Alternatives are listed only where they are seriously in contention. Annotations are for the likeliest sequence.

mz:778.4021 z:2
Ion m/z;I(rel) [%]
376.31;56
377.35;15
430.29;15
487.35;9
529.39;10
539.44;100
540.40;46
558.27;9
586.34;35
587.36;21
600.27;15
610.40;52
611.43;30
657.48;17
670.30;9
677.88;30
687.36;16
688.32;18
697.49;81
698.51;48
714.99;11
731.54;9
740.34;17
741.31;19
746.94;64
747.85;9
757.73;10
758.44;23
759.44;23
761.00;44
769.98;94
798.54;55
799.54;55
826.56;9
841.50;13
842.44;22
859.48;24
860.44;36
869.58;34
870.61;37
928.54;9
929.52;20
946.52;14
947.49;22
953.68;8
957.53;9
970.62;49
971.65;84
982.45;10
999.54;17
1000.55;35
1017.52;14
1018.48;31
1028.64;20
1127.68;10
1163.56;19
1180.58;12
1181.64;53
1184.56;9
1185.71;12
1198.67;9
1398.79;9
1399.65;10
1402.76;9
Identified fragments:
539.44 y2
697.49 y4
376.31 y1
798.54 y5
610.40 y3
970.62 y7
540.40 y2 iso1
586.34 b5
1000.55 b10-NH3
869.58 y6
859.48 b8
758.44 b7
842.44 b8-NH3
929.52 b9-NH3
1163.56 b11-NH3
999.54 b10-H2O
740.34 b7-H2O
687.36 b6
377.35 y1 iso1
946.52 b9
1017.52 b10
841.50 b8-H2O
1180.58 b11
1184.56 y9
670.30 b6-NH3
928.54 b9-H2O
558.27 a5
487.35 b4
Top candidate: GWQDVTATSAYK[TMT6plex]
Confidence: confident, 99%
Mods: a TMT 6/10/11-plex tag on K12; Molecular formula: C67[13C]4H107N16[15N]O22; Monoisotopic mass: 1554.7881 Da; Matched intensity: 47%; Protein: Tumor protein D52 (TPD52, P55327); Protein positions: 126-137; Neutral mass: 1554.790 Da

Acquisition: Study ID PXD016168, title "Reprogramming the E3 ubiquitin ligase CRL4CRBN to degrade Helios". Species sampled: Homo sapiens. Sample details: run type: fraction series; strain: Jurkat; material: cells; health: T-cell acute lymphoblastic leukemia cell line; time: 4 hours; tmt channels: vehicle (DMSO) x3, ALV1 1 µM, ALV2 1 µM; fraction: 14. The proteins underwent trypsin digestion. These are CID spectra acquired on Orbitrap Fusion Lumos. Low-resolution MS/MS; allow 0.5 m/z on fragment masses.